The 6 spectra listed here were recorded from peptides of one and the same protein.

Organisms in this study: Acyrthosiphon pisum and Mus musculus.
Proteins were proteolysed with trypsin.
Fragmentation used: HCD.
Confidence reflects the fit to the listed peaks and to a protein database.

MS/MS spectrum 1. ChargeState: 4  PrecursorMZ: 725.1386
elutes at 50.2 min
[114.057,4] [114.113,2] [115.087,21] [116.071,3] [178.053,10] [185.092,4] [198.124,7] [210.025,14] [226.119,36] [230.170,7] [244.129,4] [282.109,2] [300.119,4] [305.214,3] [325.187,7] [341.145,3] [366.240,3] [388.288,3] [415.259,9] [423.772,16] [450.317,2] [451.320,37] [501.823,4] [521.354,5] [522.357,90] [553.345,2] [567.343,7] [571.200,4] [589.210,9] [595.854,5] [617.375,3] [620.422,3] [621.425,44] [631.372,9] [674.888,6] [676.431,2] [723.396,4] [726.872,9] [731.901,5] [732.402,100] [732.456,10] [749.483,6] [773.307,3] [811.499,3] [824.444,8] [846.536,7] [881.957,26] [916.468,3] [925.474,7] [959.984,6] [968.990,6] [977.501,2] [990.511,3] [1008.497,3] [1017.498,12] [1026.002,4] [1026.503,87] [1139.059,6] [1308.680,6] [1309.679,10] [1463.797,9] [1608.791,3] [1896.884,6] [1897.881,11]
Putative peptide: VRSLNK[TMTpro]MGASDPSDSSDPQVAK[TMTpro] - near certain
Fragment matches: int. PS at 185.09, int. PQ-CO at 198.12, int. PQ at 226.12, int. SDP-H2O at 282.11, int. SDP at 300.12, intact tag at 305.21, int. PQV at 325.19, int. DPQ at 341.15, y5-NH3²⁺ at 415.26, y5²⁺ at 423.77, y1 at 451.32, b6²⁺ at 501.82, y2 at 522.36, b7²⁺ at 567.34, int. PSDSSD at 589.21, b8²⁺ at 595.85, y3 at 621.43, b9²⁺ at 631.37, b10²⁺ at 674.89, b11-H2O²⁺ at 723.40, b11²⁺ at 732.40, y4-NH3 at 732.46, y4 at 749.48, b13²⁺ at 824.44, y5 at 846.54, b14²⁺ at 881.96, b15-H2O²⁺ at 916.47, b15²⁺ at 925.47, b16-H2O²⁺ at 959.98, b16²⁺ at 968.99, b17-H2O²⁺ at 1017.50, b17²⁺ at 1026.50, b19²⁺ at 1139.06, b11 at 1463.80

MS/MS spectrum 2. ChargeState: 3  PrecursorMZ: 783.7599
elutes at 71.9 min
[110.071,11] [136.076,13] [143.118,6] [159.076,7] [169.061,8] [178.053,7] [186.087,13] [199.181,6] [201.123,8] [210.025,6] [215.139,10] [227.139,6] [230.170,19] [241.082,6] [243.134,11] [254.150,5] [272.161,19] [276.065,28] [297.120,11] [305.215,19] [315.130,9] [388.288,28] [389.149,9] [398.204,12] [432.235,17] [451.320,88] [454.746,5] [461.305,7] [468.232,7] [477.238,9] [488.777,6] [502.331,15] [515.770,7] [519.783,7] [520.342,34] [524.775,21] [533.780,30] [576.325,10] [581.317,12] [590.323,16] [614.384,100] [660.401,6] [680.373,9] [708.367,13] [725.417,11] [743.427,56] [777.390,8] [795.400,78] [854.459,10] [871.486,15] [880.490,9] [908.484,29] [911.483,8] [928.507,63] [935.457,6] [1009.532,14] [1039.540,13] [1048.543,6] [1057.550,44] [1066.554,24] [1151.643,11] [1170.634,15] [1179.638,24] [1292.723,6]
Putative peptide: SK[TMTpro]C[Carbamidomethyl]DITGLIEGQEYK[TMTpro] - near certain
Fragment matches: immonium Y at 136.08, int. TG at 159.08, int. GQ at 186.09, int. IT at 215.14, int. IE at 243.13, int. ITG-H2O at 254.15, int. ITG at 272.16, int. C[Carbamidomethyl]D at 276.07, int. EGQ-H2O at 297.12, intact tag at 305.22, int. EGQ at 315.13, int. C[Carbamidomethyl]DI at 389.15, b4²⁺ at 398.20, y1 at 451.32, b5²⁺ at 454.75, b2-H2O at 502.33, b2 at 520.34, b7-H2O²⁺ at 524.78, b7²⁺ at 533.78, b8-H2O²⁺ at 581.32, b8²⁺ at 590.32, y2 at 614.38, b3 at 680.37, int. K[TMTpro]C[Carbamidomethyl]D at 708.37, y3-H2O at 725.42, y3 at 743.43, b4-H2O at 777.39, b4 at 795.40, y4-NH3 at 854.46, y4 at 871.49, a5 at 880.49, b5 at 908.48, y5-NH3 at 911.48, y5 at 928.51, b6 at 1009.53, y6-H2O at 1039.54, b7-H2O at 1048.54, y6 at 1057.55, b7 at 1066.55, a8 at 1151.64, y7 at 1170.63, b8 at 1179.64, b9 at 1292.72

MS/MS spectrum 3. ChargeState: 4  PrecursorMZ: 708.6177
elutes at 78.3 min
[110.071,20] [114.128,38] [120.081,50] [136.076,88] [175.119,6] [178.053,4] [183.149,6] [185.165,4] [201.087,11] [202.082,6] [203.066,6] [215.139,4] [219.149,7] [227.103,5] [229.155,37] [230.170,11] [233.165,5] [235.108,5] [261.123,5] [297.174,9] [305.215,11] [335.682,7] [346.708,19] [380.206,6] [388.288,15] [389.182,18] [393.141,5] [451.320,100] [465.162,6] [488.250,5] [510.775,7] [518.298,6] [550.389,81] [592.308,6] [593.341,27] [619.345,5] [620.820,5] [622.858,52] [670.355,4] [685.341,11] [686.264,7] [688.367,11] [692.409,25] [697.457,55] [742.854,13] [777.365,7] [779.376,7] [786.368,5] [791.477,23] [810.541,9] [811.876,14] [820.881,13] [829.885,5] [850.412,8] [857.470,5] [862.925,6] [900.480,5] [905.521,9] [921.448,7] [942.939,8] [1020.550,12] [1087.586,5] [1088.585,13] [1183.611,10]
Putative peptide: C[Carbamidomethyl]K[TMTpro]VVNDYGEDSSYAELFVK[TMTpro] - near certain
Fragment matches: immonium F at 120.08, immonium Y at 136.08, int. AE at 201.09, int. DS at 203.07, int. YA at 235.11, b2²⁺ at 297.17, intact tag at 305.22, b3²⁺ at 346.71, int. NDY at 393.14, y1 at 451.32, int. DYGE at 465.16, b6²⁺ at 510.78, y2 at 550.39, b7²⁺ at 592.31, b2 at 593.34, b8²⁺ at 620.82, b9²⁺ at 685.34, b3 at 692.41, y3 at 697.46, b10²⁺ at 742.85, b11-H2O²⁺ at 777.37, b11²⁺ at 786.37, b4 at 791.48, y4 at 810.54, b12-H2O²⁺ at 820.88, b12²⁺ at 829.89, b5 at 905.52, b6 at 1020.55, b7 at 1183.61

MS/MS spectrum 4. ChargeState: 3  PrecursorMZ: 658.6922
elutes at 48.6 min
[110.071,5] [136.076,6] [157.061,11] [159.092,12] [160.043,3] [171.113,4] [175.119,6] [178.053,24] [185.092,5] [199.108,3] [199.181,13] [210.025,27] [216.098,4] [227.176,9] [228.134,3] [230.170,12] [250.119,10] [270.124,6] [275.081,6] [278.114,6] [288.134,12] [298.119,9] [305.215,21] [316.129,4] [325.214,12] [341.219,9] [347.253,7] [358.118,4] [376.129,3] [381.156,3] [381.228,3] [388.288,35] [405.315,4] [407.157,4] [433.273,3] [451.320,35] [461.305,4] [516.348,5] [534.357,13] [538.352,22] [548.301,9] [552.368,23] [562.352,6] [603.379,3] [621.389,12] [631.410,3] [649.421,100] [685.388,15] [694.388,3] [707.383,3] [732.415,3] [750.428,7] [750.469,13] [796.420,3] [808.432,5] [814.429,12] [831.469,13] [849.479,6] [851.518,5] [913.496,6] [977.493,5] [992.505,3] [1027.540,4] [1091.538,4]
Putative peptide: EWTK[TMTpro]C[Carbamidomethyl]NTTPTK[TMTpro] - near certain
Fragment matches: immonium W at 159.09, a2 at 288.13, b2-H2O at 298.12, intact tag at 305.22, b2 at 316.13, y3²⁺ at 325.21, int. C[Carbamidomethyl]NT-H2O at 358.12, int. C[Carbamidomethyl]NT at 376.13, y1 at 451.32, y2-H2O at 534.36, y2 at 552.37, y3-H2O at 631.41, y3 at 649.42, int. TK[TMTpro]C[Carbamidomethyl] at 694.39, int. K[TMTpro]C[Carbamidomethyl]N at 707.38, y4 at 750.47, int. TK[TMTpro]C[Carbamidomethyl]N at 808.43, b4-H2O at 831.47, b4 at 849.48, y5 at 851.52

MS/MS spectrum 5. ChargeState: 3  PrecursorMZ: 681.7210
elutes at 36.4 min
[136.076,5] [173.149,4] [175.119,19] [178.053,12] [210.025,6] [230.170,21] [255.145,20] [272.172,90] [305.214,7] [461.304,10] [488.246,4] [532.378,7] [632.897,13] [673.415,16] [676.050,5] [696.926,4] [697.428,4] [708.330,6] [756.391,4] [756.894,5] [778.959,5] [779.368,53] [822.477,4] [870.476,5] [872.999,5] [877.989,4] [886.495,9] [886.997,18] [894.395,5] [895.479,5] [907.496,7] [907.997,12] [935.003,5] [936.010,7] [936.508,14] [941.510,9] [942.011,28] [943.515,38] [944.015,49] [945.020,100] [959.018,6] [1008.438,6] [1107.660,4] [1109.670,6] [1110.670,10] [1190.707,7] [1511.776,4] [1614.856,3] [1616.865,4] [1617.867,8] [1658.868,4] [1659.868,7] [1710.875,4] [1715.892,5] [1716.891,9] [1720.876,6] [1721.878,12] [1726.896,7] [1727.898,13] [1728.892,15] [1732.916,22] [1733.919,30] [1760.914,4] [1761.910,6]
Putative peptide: VK[TMTpro]AK[TMTpro]NDAGYSEPR - near certain
Fragment matches: immonium Y at 136.08, y1 at 175.12, y2-NH3 at 255.15, y2 at 272.17, intact tag at 305.21, y4 at 488.25, b2 at 532.38, b6²⁺ at 632.90, parent-NH3³⁺ at 676.05, b8²⁺ at 696.93, b8²⁺ isotope at 697.43, y6 at 708.33, y11²⁺ at 756.39, y11²⁺ isotope at 756.89, y7 at 779.37, b11-NH3²⁺ at 877.99, b11²⁺ at 886.50, b11²⁺ isotope at 887.00, y8 at 894.40, y9 at 1008.44, y11 at 1511.78

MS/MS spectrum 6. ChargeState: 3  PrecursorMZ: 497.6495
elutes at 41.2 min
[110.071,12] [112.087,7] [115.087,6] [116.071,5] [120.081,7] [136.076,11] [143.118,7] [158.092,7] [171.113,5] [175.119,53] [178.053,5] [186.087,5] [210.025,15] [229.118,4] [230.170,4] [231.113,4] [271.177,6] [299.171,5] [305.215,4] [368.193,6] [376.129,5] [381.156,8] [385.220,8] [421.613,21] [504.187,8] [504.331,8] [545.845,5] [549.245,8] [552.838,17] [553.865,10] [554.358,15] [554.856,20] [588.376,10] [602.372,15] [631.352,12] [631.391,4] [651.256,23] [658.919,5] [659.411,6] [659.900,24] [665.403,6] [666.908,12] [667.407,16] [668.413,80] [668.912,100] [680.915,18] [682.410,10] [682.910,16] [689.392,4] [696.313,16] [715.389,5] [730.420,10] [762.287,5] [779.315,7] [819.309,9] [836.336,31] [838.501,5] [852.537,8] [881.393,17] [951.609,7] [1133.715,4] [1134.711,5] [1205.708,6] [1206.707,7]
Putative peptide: IDRVSTK[TMTpro]VIR - near certain
Fragment matches: immonium R-NH3 at 112.09, y1-NH3 at 158.09, y1 at 175.12, b2 at 229.12, y2-NH3 at 271.18, intact tag at 305.22, b3-NH3 at 368.19, b3 at 385.22, y8³⁺ at 421.61, y6²⁺ at 504.33, b7²⁺ at 552.84, y7²⁺ at 553.87, b8²⁺ at 602.37, b9²⁺ at 658.92, y9-NH3²⁺ at 680.92

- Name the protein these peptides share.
  Titin (Ttn, A2ASS6, Mus musculus).